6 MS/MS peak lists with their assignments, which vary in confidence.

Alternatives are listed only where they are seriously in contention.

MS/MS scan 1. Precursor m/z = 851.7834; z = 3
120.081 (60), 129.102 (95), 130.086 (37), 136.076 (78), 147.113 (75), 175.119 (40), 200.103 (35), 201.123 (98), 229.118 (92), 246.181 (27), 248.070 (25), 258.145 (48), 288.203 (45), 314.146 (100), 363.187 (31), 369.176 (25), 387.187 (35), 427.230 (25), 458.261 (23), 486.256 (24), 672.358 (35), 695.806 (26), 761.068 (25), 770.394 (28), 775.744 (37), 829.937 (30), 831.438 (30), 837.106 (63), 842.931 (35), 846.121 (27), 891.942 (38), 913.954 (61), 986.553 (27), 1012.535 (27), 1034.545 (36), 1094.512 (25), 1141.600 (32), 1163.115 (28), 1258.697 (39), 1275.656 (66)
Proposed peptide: VETGVLKPGMVVTFAPVNVTTEVK + a potassium ion in place of a proton (+37.956 Da) (site open), probability 0.40
Neutral mass: 2552.328 Da
Fragment assignments:
imm(F)	120.081
y1-H2O+	129.102
y1-NH3+	130.086
y1+	147.113
a2+	201.123
b2+	229.118
y2+	246.181
internal TGV	258.145
b4-H2O+	369.176
b4+	387.187
a5+	458.261
b5+	486.256
y22+++	775.744
y17++	913.954
y19++	1034.545
y22++	1163.115

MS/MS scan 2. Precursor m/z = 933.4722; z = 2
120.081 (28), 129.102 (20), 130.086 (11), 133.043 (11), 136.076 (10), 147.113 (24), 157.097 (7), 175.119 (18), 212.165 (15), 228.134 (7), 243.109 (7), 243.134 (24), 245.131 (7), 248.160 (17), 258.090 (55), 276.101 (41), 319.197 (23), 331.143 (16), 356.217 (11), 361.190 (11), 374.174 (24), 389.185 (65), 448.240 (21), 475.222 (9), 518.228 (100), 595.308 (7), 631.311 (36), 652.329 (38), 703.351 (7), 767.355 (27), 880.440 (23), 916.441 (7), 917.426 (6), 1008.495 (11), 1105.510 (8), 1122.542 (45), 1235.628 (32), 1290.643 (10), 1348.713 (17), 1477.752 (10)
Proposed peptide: [+43.0058]-TMLELLNQLDGFEATK, probability 0.90
Mods: carbamylation on the N-terminus
Chemical formula: C81H132N20O28S
Calculated mass: 1864.9241 Da
Precursor error: +3.1 ppm
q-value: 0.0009
Species: Homo sapiens
Neutral mass: 1864.930 Da
Order taken from the database: T1-M2
Fragment assignments:
imm(F)	120.081
y1-H2O+	129.102
y1-NH3+	130.086
y1+	147.113
internal LN	228.134
internal NQ	243.109
internal LE	243.134
internal ML	245.131
y2+	248.160
b2-H2O+	258.090
b2+	276.101
y3+	319.197
internal LEL	356.217
a3+	361.190
internal MLE	374.174
b3+	389.185
y4+	448.240
b4+	518.228
y5+	595.308
b5+	631.311
y6+	652.329
y7+	767.355
y8+	880.440
y9+	1008.495
y10-NH3+	1105.510
y10+	1122.542
y11+	1235.628
y12+	1348.713
y13+	1477.752

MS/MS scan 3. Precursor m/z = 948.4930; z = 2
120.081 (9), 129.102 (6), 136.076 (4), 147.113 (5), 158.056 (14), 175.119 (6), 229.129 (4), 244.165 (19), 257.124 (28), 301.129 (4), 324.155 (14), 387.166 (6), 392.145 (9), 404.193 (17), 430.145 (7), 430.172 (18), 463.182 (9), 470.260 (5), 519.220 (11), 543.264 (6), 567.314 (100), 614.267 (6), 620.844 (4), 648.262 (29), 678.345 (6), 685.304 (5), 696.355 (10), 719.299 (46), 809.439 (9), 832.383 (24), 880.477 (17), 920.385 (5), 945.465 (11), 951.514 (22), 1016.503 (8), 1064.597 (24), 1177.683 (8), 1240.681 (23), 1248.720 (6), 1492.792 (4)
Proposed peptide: [+43.0058]-NVFDEAILAALEPPEPK, probability 0.90
Mods: carbamylation on the N-terminus
Chemical formula: C86H134N20O28
Calculated mass: 1894.9676 Da
Precursor error: +2.0 ppm
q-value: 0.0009
Species: Homo sapiens
Neutral mass: 1894.971 Da
Order taken from the database: P14-E15
Fragment assignments:
imm(F)	120.081
y1-H2O+	129.102
y1+	147.113
b1+	158.056
a2+	229.129
y2+	244.165
b2+	257.124
internal EPP	324.155
b3-NH3+	387.166
internal FDE	392.145
b3+	404.193
internal FDEA	463.182
y4+	470.260
b4+	519.220
y5+	567.314
b5+	648.262
y6-H2O+	678.345
y6+	696.355
b6+	719.299
y7+	809.439
b7+	832.383
y8+	880.477
b8+	945.465
y9+	951.514
b9+	1016.503
y10+	1064.597
y11+	1177.683
y12+	1248.720
y14+	1492.792

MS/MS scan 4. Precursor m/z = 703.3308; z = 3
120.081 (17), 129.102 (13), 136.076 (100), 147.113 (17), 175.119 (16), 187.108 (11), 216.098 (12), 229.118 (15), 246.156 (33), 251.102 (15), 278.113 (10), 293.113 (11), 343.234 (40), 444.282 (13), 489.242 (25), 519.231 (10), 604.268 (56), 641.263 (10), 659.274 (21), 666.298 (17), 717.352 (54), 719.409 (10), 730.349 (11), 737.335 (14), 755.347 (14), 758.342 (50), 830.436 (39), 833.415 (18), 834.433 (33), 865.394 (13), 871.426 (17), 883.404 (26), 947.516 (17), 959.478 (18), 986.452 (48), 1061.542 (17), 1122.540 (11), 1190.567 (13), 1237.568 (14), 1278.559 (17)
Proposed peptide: [+43.0058]-RAEDGSVIDYELIDQDAR, probability 0.65
Neutral mass: 2106.971 Da
Fragment assignments:
imm(Y)	136.076
y1+	175.119
internal SV	187.108
internal ID	229.118
y2+	246.156
b5-NH3++	278.113
internal YE	293.113
y4+	489.242
y5+	604.268
b6-H2O+	641.263
b6+	659.274
y6+	717.352
a7+	730.349
b7+	758.342
y7+	830.436
b8+	871.426
y8+	959.478
b9+	986.452
y9+	1122.540
y10+	1237.568
b11+	1278.559

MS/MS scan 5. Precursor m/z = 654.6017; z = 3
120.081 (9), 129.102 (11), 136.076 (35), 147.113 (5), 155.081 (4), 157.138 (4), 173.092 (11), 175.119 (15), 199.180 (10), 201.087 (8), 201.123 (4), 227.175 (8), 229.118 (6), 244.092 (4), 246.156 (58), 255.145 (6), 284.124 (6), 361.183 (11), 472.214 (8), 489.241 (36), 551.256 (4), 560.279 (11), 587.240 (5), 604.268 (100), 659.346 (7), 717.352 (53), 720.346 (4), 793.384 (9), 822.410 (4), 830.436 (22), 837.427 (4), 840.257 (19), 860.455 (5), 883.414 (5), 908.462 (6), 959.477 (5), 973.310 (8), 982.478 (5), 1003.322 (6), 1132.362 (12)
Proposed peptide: AEDGSVIDYELIDQDAR with an iron(III) ion in place of three protons (+52.911 Da); the site is not settled, probability 0.90
Species: Homo sapiens
Neutral mass: 1960.783 Da
Fragment assignments:
imm(Y)	136.076
a2+	173.092
y1+	175.119
internal LI-CO	199.180
b2+	201.087
internal ID-CO	201.123
internal LI	227.175
internal ID	229.118
internal DQ	244.092
y2+	246.156
y3+	361.183
y4-NH3+	472.214
y4+	489.241
y5-NH3+	587.240
y5+	604.268
y6+	717.352
y7+	830.436
b8+	840.257
y8+	959.477
b9+	1003.322
b10+	1132.362

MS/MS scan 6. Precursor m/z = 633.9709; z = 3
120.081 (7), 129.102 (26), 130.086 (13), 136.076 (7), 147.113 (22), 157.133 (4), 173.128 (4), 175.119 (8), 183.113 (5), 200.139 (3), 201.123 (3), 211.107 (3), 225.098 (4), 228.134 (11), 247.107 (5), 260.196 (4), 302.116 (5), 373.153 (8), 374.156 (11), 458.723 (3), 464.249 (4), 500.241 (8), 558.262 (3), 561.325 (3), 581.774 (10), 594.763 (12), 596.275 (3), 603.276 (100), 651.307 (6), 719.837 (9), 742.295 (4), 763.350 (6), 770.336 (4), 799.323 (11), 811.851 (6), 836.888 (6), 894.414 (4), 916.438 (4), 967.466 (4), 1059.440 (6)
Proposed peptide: LNFSHGTHEYH[+15.9949]AETIK, probability 0.45 / LNFSHGTH[+15.9949]EYHAETIK, probability 0.25
Same sequence; the site is what is uncertain.
Neutral mass: 1898.891 Da
Fragment assignments (top candidate):
imm(F)	120.081
y1-H2O+	129.102
y1-NH3+	130.086
imm(Y)	136.076
y1+	147.113
a2+	200.139
b2-NH3+	211.107
b2+	228.134
y2+	260.196
y14+++	558.262
y5+	561.325
y15+++	596.275
y11++	651.307
y12++	719.837
y13++	763.350
b13++	770.336
b14-H2O++	811.851
y14++	836.888
b8+	894.414

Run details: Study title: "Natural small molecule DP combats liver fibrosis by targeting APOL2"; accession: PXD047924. Sample from Homo sapiens. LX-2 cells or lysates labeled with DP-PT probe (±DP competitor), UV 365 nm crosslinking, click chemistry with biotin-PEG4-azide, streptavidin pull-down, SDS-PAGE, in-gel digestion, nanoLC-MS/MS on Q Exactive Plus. The digest was prepared with trypsin. Precursors were fragmented using HCD.